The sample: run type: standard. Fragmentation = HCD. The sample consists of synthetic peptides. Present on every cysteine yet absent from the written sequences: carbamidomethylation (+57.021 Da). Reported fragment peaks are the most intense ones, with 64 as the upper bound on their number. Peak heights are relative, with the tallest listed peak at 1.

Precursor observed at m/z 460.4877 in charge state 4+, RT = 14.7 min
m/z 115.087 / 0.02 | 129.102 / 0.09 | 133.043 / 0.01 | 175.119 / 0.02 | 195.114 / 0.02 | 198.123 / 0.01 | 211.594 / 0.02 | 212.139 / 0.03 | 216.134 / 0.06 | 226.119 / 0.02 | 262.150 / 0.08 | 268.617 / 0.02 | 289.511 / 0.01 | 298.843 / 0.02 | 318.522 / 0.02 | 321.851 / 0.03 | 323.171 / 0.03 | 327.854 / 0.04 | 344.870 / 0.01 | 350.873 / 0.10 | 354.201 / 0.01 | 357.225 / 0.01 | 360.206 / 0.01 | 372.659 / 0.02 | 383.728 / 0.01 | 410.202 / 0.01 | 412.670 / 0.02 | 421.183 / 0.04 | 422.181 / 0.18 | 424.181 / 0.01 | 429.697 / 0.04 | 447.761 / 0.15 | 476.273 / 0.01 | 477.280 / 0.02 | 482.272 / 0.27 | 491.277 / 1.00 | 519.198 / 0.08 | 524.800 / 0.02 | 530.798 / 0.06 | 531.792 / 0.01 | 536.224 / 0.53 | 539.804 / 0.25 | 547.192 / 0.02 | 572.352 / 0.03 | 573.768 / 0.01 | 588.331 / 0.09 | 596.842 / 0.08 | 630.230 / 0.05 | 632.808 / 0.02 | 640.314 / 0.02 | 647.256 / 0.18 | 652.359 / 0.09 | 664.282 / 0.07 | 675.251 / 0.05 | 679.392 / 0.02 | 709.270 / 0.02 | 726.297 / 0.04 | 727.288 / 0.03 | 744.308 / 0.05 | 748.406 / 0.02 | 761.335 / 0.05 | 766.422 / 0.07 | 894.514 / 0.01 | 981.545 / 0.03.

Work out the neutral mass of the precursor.
1837.922 Da; that is (m/z − 1.00728) times 4.

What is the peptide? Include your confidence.
SKSIRPPQSPPQNCSR 98%

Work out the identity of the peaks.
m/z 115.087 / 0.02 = unknown | 129.102 / 0.09 = unknown | 133.043 / 0.01 = immonium C(cam) | 175.119 / 0.02 = y1 | 195.114 / 0.02 = int PP | 198.123 / 0.01 = b2-H2O | 211.594 / 0.02 = y3^2 | 212.139 / 0.03 = unknown | 216.134 / 0.06 = b2 | 226.119 / 0.02 = int PQ | 262.150 / 0.08 = y2 | 268.617 / 0.02 = y4^2 | 289.511 / 0.01 = unknown | 298.843 / 0.02 = b8^3 | 318.522 / 0.02 = unknown | 321.851 / 0.03 = unknown | 323.171 / 0.03 = int PPQ | 327.854 / 0.04 = b9^3 | 344.870 / 0.01 = unknown | 350.873 / 0.10 = unknown | 354.201 / 0.01 = unknown | 357.225 / 0.01 = int SIR | 360.206 / 0.01 = b10^3 | 372.659 / 0.02 = y6-NH3^2 | 383.728 / 0.01 = b7^2 | 410.202 / 0.01 = int PPQS | 412.670 / 0.02 = unknown | 421.183 / 0.04 = y7-NH3^2 | 422.181 / 0.18 = y3 | 424.181 / 0.01 = unknown | 429.697 / 0.04 = y7^2 | 447.761 / 0.15 = b8^2 | 476.273 / 0.01 = unknown | 477.280 / 0.02 = unknown | 482.272 / 0.27 = b9-H2O^2 | 491.277 / 1.00 = b9^2 | 519.198 / 0.08 = y4-NH3 | 524.800 / 0.02 = unknown | 530.798 / 0.06 = b10-H2O^2 | 531.792 / 0.01 = unknown | 536.224 / 0.53 = y4 | 539.804 / 0.25 = b10^2 | 547.192 / 0.02 = unknown | 572.352 / 0.03 = b5 | 573.768 / 0.01 = unknown | 588.331 / 0.09 = b11^2 | 596.842 / 0.08 = unknown | 630.230 / 0.05 = unknown | 632.808 / 0.02 = unknown | 640.314 / 0.02 = unknown | 647.256 / 0.18 = y5-NH3 | 652.359 / 0.09 = b12^2 | 664.282 / 0.07 = y5 | 675.251 / 0.05 = unknown | 679.392 / 0.02 = unknown | 709.270 / 0.02 = unknown | 726.297 / 0.04 = unknown | 727.288 / 0.03 = unknown | 744.308 / 0.05 = y6-NH3 | 748.406 / 0.02 = unknown | 761.335 / 0.05 = y6 | 766.422 / 0.07 = unknown | 894.514 / 0.01 = b8 | 981.545 / 0.03 = b9.

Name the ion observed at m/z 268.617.
The peak at m/z 268.617 comes from y4^2, that is, the last 4 residues (NCSR), charge 2+.

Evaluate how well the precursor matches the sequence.
Calculated m/z: 460.4877; error: 0.0 ppm.

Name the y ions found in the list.
y1, y2, y3, y4, y5, y6 and y7.

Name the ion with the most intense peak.
The signal at m/z 491.277 is annotated b9^2: the first 9 residues (SKSIRPPQS), charge 2+.